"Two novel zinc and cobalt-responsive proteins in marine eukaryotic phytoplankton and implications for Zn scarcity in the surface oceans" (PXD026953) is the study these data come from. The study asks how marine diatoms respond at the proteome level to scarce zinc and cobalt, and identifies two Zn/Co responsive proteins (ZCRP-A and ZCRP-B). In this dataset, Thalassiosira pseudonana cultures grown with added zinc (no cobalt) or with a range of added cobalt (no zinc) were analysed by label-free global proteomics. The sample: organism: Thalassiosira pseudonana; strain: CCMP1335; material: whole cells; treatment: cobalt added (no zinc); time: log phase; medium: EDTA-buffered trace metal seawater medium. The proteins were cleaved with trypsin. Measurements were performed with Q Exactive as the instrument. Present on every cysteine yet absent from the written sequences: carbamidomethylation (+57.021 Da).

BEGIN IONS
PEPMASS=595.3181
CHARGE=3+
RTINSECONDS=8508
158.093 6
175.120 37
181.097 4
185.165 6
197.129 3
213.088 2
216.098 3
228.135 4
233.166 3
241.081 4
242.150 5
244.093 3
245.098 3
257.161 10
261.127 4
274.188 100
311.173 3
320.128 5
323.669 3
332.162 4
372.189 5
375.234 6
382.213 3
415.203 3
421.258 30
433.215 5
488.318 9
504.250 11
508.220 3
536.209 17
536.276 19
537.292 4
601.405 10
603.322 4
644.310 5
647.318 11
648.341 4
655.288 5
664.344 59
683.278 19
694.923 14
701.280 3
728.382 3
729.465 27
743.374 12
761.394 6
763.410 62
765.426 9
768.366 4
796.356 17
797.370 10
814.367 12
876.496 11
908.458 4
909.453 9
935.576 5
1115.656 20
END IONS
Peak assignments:
y1-17 158.093
y1 175.120
QD-28 internal 216.098
VQ internal 228.135
QD internal 244.093
y2-17 257.161
M[+15.9949]L internal 261.127
y2 274.188
b3 320.128
y5-18(2+) 323.669
AM[+15.9949]L internal 332.162
y6(2+) 382.213
b4-18 415.203
y3 421.258
b4 433.215
b5 504.250
y4 536.276
b6 603.322
y5-17 647.318
y5 664.344
b8-18 743.374
b8 761.394
y6 763.410
y7 876.496
b9 908.458
Interpretation: TAM[+15.9949]LAVTGFIVQDFVR
ID confidence: firm, 99%
Modifications: oxidation on M3
Precursor mass error: -0.8 ppm
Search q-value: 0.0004
Source protein: Chlorophyll a-b binding protein, chloroplastic (THAPSDRAFT_bd1160, B8LE60)
Residues whose order the peaks leave open: T1-M3, T7-G8